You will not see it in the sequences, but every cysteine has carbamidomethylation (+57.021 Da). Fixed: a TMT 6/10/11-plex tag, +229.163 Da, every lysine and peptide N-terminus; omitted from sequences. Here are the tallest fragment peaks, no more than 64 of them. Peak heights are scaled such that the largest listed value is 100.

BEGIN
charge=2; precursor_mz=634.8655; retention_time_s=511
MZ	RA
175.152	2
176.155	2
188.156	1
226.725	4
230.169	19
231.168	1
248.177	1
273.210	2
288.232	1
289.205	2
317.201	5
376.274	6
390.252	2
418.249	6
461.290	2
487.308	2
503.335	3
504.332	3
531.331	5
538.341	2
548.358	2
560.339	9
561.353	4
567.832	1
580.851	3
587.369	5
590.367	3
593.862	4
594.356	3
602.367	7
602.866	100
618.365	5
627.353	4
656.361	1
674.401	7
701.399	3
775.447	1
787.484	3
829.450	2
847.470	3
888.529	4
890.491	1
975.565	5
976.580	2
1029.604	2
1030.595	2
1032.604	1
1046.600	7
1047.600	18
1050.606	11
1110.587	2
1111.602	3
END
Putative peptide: STLSM[+15.9949]QK
Conf.: fairly high
Runners-up: none
Elemental formula: C48[13C]8H99N11[15N]2O17S
Calculated mass: 1267.7212 Da
Precursor error: -3.7 ppm
Backbone bonds with an ion: 6 of 6
Fragment ions: [(230.169, "intact tag"), (231.168, "intact tag iso1"), (289.205, "a1+"), (317.201, "b1+"), (376.274, "y1+"), (390.252, "a2+"), (418.249, "b2+"), (487.308, "y2-NH3+"), (503.335, "a3+"), (504.332, "y2+"), (531.331, "b3+"), (587.369, "y3-CH4SO+"), (590.367, "a4+"), (602.866, "prec-CH4SO++"), (618.365, "b4+"), (674.401, "y4-CH4SO+"), (701.399, "b5-CH4SO+"), (787.484, "y5-CH4SO+"), (829.450, "b6-CH4SO+"), (888.529, "y6-CH4SO+")]

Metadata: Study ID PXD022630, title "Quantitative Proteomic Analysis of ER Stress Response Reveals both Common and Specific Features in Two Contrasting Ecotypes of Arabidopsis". The sample was obtained from Arabidopsis thaliana. Whole 9-day-old seedlings treated 12 h with 5 µg/mL tunicamycin or untreated; urea lysis, TCA precipitation, trypsin digestion, TMT labelling, high-pH reverse-phase fractionation, nanoLC-MS/MS on Q Exactive Plus. Recorded for this sample: material: whole seedlings. Peptides were generated by digestion with trypsin. How were the ions fragmented? By HCD.